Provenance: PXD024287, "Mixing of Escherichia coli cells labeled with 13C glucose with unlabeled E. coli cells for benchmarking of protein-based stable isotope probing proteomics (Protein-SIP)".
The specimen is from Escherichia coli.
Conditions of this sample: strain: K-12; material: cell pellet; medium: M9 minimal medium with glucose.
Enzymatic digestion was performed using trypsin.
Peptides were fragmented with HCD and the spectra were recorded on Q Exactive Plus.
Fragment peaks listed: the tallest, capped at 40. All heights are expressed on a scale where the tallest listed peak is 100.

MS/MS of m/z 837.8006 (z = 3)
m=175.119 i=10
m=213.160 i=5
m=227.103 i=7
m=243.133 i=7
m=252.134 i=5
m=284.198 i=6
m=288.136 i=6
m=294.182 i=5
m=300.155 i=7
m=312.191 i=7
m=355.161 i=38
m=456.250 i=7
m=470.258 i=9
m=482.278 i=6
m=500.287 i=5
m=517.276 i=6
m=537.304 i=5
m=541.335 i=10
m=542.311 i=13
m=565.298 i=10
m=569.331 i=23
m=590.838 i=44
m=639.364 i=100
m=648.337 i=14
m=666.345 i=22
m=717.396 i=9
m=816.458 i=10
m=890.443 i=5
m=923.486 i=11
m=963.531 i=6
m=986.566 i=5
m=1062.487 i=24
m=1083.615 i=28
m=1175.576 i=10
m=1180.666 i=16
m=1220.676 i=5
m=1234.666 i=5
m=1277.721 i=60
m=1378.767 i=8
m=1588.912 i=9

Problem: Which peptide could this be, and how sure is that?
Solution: AVLEGVPEQPLTPPPGIVTVNIDR
P(correct): 99%

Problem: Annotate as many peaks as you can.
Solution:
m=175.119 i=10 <y1>
m=213.160 i=5 <int VL>
m=227.103 i=7 <int PE>
m=243.133 i=7 <int LE>
m=252.134 i=5 <int PPG>
m=284.198 i=6 <b3>
m=288.136 i=6 <?>
m=294.182 i=5 <int PLT-H2O>
m=300.155 i=7 <int LEG>
m=312.191 i=7 <int PLT>
m=355.161 i=38 <int PEQ>
m=456.250 i=7 <?>
m=470.258 i=9 <b5>
m=482.278 i=6 <?>
m=500.287 i=5 <?>
m=517.276 i=6 <y4>
m=537.304 i=5 <?>
m=541.335 i=10 <a6>
m=542.311 i=13 <y10 2+>
m=565.298 i=10 <int PEQPL>
m=569.331 i=23 <b6>
m=590.838 i=44 <y11 2+>
m=639.364 i=100 <y12 2+>
m=648.337 i=14 <?>
m=666.345 i=22 <int PEQPLT>
m=717.396 i=9 <y6>
m=816.458 i=10 <y7>
m=890.443 i=5 <?>
m=923.486 i=11 <b9>
m=963.531 i=6 <?>
m=986.566 i=5 <y9>
m=1062.487 i=24 <?>
m=1083.615 i=28 <y10>
m=1175.576 i=10 <?>
m=1180.666 i=16 <y11>
m=1220.676 i=5 <y23 2+>
m=1234.666 i=5 <b12>
m=1277.721 i=60 <y12>
m=1378.767 i=8 <y13>
m=1588.912 i=9 <y15>

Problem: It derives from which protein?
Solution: Penicillin-binding protein 1A (mrcA, P02918), residues 783 to 806.

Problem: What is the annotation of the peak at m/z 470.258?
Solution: The ion b5 accounts for m/z 470.258: the first 5 residues (AVLEG), charge 1+.

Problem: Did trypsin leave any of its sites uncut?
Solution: No missed sites.